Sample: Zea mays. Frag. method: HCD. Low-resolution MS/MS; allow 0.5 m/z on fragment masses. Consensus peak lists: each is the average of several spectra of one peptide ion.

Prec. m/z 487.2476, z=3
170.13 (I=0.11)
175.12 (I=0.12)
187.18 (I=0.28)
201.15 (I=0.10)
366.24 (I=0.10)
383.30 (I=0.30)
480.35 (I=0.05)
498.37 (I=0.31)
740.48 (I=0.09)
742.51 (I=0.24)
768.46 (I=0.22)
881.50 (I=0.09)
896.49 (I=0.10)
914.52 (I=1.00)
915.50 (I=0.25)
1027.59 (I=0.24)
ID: LMSTIGDMIDHVK (0.90)
Chemical formula: C62H106N16O20S2 | Calculated mass: 1458.7211 Da | Residues whose order the peaks leave open: L1-T4, G6-D7, M8-I9, H11-K13
Interpreted peaks:
mz,ion
914.52,y8
498.37,y4
383.30,y3
915.50,y8+i
742.51,y6
1027.59,y9
366.24,y3-NH3
896.49,y8-H2O
480.35,y4-H2O